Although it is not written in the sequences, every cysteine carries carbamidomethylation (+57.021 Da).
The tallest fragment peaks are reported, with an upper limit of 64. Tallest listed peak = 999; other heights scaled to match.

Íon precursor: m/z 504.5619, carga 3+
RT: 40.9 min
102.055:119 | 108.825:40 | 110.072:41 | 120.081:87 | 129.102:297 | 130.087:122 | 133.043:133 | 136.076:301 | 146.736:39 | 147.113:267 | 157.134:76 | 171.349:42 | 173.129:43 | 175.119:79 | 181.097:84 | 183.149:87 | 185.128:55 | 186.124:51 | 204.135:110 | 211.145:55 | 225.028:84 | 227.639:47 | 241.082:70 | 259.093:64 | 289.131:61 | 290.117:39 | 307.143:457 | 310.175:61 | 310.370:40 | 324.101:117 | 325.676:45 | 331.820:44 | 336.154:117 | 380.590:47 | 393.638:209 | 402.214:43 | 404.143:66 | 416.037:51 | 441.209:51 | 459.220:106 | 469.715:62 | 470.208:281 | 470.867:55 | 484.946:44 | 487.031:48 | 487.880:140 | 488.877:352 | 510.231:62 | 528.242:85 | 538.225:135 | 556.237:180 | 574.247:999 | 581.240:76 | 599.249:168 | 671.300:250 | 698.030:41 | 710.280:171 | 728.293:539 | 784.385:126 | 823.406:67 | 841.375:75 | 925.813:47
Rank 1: KADGSDPLEEYCK
Probability: 0.99
Lower-ranked matches: none close
Mods: only the fixed ones
Formula: C63H98N16O25S
Calculated mass: 1510.6610 Da
Explained intensity: 68%
Precursor neutral mass: 1510.664 Da
Assignments: 574.247 [b6], 728.293 [y5], 307.143 [y2], 136.076 [imm. Y], 129.102 [y1-H2O], 470.208 [y3], 147.113 [y1], 671.300 [b7], 556.237 [b6-H2O], 710.280 [y5-H2O], 599.249 [y4], 133.043 [imm. C(cam)], 784.385 [b8], 130.087 [y1-NH3], 102.055 [imm. E], 324.101 [YC internal], 336.154 [b7^2+], 459.220 [b5], 183.149 [PL-CO internal], 581.240 [y4-H2O], 841.375 [y6], 241.082 [EE-H2O internal], 259.093 [EE internal], 469.715 [y7^2+], 289.131 [y2-H2O], 211.145 [PL internal], 441.209 [b5-H2O], 290.117 [y2-NH3]

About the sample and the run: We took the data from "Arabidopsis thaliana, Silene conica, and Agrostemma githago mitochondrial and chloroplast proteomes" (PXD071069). Conditions of this sample: organism: Arabidopsis thaliana; strain: Col-0; material: purified chloroplasts from rosette leaves; time: about 9 weeks after sowing; medium: potting mix, short day (10 h light); extract: PreOmics iST lysis, S-trap tryptic digest. The proteins had been digested by trypsin. Setup: Q Exactive HF, HCD.